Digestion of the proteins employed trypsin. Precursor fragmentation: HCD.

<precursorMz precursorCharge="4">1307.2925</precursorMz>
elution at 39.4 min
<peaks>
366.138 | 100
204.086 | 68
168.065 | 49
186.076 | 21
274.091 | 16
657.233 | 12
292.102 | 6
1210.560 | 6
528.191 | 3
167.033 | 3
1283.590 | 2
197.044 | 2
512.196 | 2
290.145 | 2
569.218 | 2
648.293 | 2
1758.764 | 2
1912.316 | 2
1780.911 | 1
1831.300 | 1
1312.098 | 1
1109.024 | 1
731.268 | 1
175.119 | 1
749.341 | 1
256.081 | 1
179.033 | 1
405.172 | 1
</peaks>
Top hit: SLGSGGSVSQLFSNFTGSVDDR with an N-glycan of about 3009 Da, composition not settled, strong
Neutral mass: 5225.141 Da
Peak labels:
ox HexHexNAc	366.138
ox HexNAc	204.086
ox HexNAc-2H2O	168.065
ox HexNAc-H2O	186.076
ox NeuAc-H2O	274.091
ox HexHexNAcNeuAc	657.233
ox NeuAc	292.102
Y1^2+	1210.560
ox Hex2HexNAc	528.191
y2	290.145
y6	648.293
Y2^2+	1312.098
Y0^2+	1109.024
y1	175.119
y7	749.341
y3	405.172